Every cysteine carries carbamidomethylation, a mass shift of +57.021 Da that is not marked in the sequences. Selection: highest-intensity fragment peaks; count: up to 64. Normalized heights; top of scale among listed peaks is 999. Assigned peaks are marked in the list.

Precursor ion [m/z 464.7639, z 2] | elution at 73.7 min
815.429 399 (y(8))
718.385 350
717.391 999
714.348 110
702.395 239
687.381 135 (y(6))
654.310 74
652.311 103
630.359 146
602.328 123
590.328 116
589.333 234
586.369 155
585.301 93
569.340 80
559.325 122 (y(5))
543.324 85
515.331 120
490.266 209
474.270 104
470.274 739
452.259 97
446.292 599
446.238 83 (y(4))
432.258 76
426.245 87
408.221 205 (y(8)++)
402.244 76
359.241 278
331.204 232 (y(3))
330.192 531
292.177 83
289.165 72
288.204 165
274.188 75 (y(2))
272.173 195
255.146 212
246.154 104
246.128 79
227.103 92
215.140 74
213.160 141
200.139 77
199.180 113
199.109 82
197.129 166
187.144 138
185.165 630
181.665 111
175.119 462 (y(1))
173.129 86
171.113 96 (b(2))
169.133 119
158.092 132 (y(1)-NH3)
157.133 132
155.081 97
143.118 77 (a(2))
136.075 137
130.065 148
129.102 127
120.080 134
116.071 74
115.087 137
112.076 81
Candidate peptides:
1. IGAQIDGVR: 0.99
Chemical formula: C39H69N13O13; Calculated monoisotopic mass: 927.5138 Da; Precursor error: -0.6 ppm; Intensity explained: 17%; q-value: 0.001; Protein match: Alpha-ketoglutarate-dependent sulfate ester dioxygenase (Rv3406, P9WKZ1); Protein positions: 14-22; Order not shown by the fragments: none

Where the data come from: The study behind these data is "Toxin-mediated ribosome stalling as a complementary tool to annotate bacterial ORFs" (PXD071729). This sample is of Mycobacterium tuberculosis H37Rv origin. Cultures induced with anhydrotetracycline 36 h, labelled with azidohomoalanine 12 h; newly synthesized proteins captured on alkyne click-chemistry resin, on-column trypsin digestion; label-free LC-MS/MS on Orbitrap Eclipse. The proteins had been digested by trypsin. These spectra were measured on Orbitrap Eclipse.